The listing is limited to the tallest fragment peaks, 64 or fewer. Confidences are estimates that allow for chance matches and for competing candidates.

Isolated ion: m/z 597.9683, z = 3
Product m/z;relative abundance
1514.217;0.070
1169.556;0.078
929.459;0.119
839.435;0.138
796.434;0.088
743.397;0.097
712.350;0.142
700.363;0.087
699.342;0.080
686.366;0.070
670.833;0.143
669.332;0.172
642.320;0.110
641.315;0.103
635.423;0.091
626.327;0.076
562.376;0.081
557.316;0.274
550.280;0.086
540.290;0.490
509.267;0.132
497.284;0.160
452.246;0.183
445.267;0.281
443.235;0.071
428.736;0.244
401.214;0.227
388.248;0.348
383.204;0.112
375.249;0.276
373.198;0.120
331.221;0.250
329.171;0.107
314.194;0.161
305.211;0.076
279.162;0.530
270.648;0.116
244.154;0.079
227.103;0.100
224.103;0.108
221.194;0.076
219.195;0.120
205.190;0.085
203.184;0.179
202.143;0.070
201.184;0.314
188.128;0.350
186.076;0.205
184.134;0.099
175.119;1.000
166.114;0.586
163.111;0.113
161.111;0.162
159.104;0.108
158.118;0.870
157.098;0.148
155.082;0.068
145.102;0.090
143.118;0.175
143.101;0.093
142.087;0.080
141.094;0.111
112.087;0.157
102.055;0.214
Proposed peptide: [+304.2054]-M[+15.9949]GPSGGEGIEPERR - 99%
Calculated monoisotopic mass: 1790.8888 Da
Error: -3.2 ppm
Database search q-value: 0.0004
Protein match: LIM and SH3 domain protein 1 (Lasp1, Q99MZ8)
Observed mass: 1790.883 Da
Stretches of unproven order: P3-S4, G5-E7, G8-E10, P11-E12
Fragment matches: 175.119 [y(1)], 166.114 [y(2)++], 279.162 [y(4)++], 540.290 [y(4)-NH3], 445.267 [b(2)-CH4SO], 557.316 [y(4)], 331.221 [y(2)], 428.736 [y(7)++], 102.055 [immonium E], 452.246 [b(1)], 669.332 [y(5)-NH3], 314.194 [y(2)-NH3], 112.087 [immonium R-NH3], 670.833 [y(13)++], 839.435 [y(7)-NH3], 509.267 [b(2)], 929.459 [b(8)-CH4SO], 270.648 [y(4)-NH3++], 383.204 [internal PER], 642.320 [y(12)++], 227.103 [internal EP], 743.397 [b(6)-CH4SO], 550.280 [y(10)++], 1169.556 [y(11)-NH3], 305.211 [whole tag], 443.235 [y(3)-NH3], 155.082 [internal GP]

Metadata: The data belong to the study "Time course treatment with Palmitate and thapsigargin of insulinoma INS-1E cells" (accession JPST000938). The sample originates from Rattus rattus. Conditions of this sample: material: INS-1E insulinoma cells; strain: INS-1E. Protein cleavage by trypsin. Fragmentation by HCD; spectra measured on LTQ Orbitrap Velos.